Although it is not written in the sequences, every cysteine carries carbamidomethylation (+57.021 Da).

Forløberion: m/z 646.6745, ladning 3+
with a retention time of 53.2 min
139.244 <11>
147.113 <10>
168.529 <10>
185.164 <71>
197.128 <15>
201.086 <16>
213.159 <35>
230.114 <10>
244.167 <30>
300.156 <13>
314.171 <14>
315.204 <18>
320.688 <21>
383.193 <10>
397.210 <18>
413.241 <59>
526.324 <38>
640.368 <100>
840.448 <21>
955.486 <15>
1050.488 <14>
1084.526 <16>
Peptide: LVEAIVTQEDAEPVEAPK [99%]
Modified residues: none; Formula: C85H140N20O31; Theoretical neutral mass: 1936.9993 Da; Matched intensity: 89%; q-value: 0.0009; Order not shown by the fragments: L1-V2, E3-A4, V6-Q8, E9-D10, A11-E12, P13-E15
Peak annotations: 147.11: y1, 244.17: y2, 315.20: y3, 640.37: y6, 320.69: y6(2+), 840.45: y8, 1084.53: y10, 213.16: b2, 413.24: b4, 526.32: b5, 185.16: a2, 197.13: int. PV, 201.09: int. EA, 230.11: int. TQ, 300.16: int. VEA, 314.17: int. EAI, 397.21: int. AEPV

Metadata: Sample conditions: organism: Medusavirus; material: purified virus particles; extract: whole virion proteins, tryptic digest; genome: AP018495. The proteins had been digested by trypsin. Acquisition was done on Q Exactive Plus.